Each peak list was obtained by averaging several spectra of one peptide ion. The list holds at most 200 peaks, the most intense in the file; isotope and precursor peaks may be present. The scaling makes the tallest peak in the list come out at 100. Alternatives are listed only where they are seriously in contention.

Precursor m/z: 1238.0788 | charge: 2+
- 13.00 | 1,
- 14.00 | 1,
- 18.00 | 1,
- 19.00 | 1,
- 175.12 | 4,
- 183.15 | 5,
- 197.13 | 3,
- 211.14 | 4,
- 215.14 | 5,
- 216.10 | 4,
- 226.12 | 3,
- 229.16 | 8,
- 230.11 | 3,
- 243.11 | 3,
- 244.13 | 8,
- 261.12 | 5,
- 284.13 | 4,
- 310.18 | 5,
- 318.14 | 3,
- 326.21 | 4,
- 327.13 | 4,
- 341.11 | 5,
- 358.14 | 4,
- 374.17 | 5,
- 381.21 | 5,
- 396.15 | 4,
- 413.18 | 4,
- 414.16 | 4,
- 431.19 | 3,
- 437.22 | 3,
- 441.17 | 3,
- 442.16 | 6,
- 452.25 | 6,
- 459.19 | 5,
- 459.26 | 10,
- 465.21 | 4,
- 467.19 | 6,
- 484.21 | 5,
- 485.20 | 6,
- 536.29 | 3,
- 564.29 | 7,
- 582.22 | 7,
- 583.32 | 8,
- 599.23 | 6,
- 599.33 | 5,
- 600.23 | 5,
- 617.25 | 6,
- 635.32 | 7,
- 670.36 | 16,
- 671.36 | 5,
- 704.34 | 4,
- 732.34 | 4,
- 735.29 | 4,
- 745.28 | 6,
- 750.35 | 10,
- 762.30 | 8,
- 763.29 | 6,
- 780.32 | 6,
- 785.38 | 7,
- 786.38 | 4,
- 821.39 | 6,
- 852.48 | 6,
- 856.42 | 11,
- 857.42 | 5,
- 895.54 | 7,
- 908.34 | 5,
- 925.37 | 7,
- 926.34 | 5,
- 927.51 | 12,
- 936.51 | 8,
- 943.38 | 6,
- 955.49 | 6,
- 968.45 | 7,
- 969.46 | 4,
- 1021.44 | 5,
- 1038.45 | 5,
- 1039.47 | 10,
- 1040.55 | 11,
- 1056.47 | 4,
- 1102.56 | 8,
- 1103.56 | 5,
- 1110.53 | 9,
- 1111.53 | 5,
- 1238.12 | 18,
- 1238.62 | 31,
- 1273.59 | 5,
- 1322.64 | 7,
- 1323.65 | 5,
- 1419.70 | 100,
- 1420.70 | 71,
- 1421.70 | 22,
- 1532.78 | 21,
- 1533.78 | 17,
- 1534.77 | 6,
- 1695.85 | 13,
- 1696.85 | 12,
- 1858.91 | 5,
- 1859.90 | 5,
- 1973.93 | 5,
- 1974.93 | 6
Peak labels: 310.18 y2 +YK | 381.21 y3 +A | 452.25 y4 +A | 599.33 y5 +F | 670.36 y6 +A | 785.38 y7 +D | 856.42 y8 +A | 955.49 y9 +V | 1102.56 y10 +F | 1322.64 y12 +GY | 1419.70 y13 +P | 1532.78 y14 +L | 1695.85 y15 +Y | 1858.91 y16 +Y | 1973.93 y17 +D | 374.17 b4 | 431.19 b5 +G | 617.25 b7 +AD | 780.32 b8 +Y | 943.38 b9 +Y | 1056.47 b10 +L | 413.18 b5-H2O | 414.16 b5-NH3 | 484.21 b6-H2O | 485.20 b6-NH3 | 762.30 b8-H2O | 763.29 b8-NH3 | 925.37 b9-H2O | 1038.45 b10-H2O | 183.15 internal LP-CO | 211.14 internal LP | 216.10 internal TN | 243.11 internal NGA | 318.14 internal PGY | 327.13 internal YY | 358.14 internal NGAD | 442.16 internal DYY | 465.21 internal PGYF | 564.29 internal PGYFV | 635.32 internal PGYFVA | 671.36 y6 iso1 | 786.38 y7 iso1 | 857.42 y8 iso1 | 1103.56 y10 iso1 | 1323.65 y12 iso1 | 1420.70 y13 iso1 | 1421.70 y13 iso2 | 1533.78 y14 iso1 | 1534.77 y14 iso2 | 1696.85 y15 iso1 | 1859.90 y16 iso1 | 1974.93 y17 iso1
First choice: SATNGADYYLPGYFVADAFAAYK - firm, 99%
Modifications: none
Chemical formula: C117H159N25O35
Monoisotopic mass: 2474.1430 Da
Intensity explained: 64%
Backbone bonds with an ion: 17 of 22
Residues the ladder does not order: S1-N4, G12-Y13, Y22-K23

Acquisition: Sampled organism(s): Escherichia coli. Fragmentation technique: HCD.